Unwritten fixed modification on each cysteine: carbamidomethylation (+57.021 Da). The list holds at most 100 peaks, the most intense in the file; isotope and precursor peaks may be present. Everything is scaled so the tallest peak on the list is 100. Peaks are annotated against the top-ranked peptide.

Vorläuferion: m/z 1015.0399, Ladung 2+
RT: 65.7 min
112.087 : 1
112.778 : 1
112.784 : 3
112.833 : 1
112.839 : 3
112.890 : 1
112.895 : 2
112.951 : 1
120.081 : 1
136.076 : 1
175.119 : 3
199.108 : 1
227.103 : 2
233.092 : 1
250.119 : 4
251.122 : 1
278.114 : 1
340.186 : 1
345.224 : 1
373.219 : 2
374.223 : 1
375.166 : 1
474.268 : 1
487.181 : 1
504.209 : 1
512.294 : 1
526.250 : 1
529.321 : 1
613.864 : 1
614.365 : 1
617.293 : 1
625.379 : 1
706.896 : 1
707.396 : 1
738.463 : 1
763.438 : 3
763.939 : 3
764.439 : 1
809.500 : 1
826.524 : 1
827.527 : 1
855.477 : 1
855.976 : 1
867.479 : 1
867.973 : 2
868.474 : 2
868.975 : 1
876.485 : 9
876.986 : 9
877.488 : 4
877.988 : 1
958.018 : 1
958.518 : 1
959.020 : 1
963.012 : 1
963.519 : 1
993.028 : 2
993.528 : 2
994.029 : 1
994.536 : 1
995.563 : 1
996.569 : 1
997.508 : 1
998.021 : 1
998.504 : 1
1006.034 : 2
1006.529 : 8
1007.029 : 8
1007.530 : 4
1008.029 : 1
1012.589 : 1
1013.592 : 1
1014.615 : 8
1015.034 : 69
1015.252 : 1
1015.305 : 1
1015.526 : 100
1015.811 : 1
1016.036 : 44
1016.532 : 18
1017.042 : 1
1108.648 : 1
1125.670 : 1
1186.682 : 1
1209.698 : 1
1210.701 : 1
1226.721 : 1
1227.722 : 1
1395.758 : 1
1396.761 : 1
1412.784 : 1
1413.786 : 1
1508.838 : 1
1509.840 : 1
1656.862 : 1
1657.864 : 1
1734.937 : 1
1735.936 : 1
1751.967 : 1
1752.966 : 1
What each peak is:
R-NH3 immonium: 112.09
Y immonium: 136.08
y1: 175.12
PT internal: 199.11
PE internal: 227.10
a2: 250.12
a2 13C: 251.12
b2: 278.11
PEL internal: 340.19
y3: 373.22
y3 13C: 374.22
b3: 375.17
b4-NH3: 487.18
b4: 504.21
y4-NH3: 512.29
PELGE internal: 526.25
y4: 529.32
y11++: 613.86
y11++ 13C: 614.37
b5: 617.29
y5-NH3: 625.38
y13++: 706.90
y13++ 13C: 707.40
y6-NH3: 738.46
y14++: 763.44
y14++ 13C: 763.94
y14++ 13C2: 764.44
y7-NH3: 809.50
y7: 826.52
y7 13C: 827.53
y16-H2O++: 867.48
y16-NH3++: 867.97
y16-NH3++ 13C: 868.47
y16-NH3++ 13C2: 868.98
y16++: 876.49
y16++ 13C: 876.99
y16++ 13C2: 877.49
y16++ 13C3: 877.99
y17++: 958.02
y17++ 13C: 958.52
y17++ 13C2: 959.02
y9-NH3: 995.56
y9-NH3 13C: 996.57
precursor-H2O++: 1006.03
precursor-NH3++: 1006.53
precursor-NH3++ 13C: 1007.03
precursor-NH3++ 13C2: 1007.53
precursor-NH3++ 13C3: 1008.03
y9: 1012.59
y9 13C: 1013.59
precursor++: 1015.03
precursor++ 13C: 1015.53
precursor++ 13C2: 1016.04
precursor++ 13C3: 1016.53
y10-NH3: 1108.65
y10: 1125.67
y11-NH3: 1209.70
y11-NH3 13C: 1210.70
y11: 1226.72
y11 13C: 1227.72
y13-NH3: 1395.76
y13-NH3 13C: 1396.76
y13: 1412.78
y13 13C: 1413.79
y14-NH3: 1508.84
y14-NH3 13C: 1509.84
b15: 1656.86
b15 13C: 1657.86
y16-NH3: 1734.94
y16-NH3 13C: 1735.94
y16: 1751.97
y16 13C: 1752.97
Likeliest peptide: NYPELGETLGEALIRPTR - 99%
Calculated monoisotopic mass: 2028.0640 Da; Matched intensity: 91%; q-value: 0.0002

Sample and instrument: The digest was prepared with trypsin. Which instrument and fragmentation? Orbitrap Exploris 480 and HCD.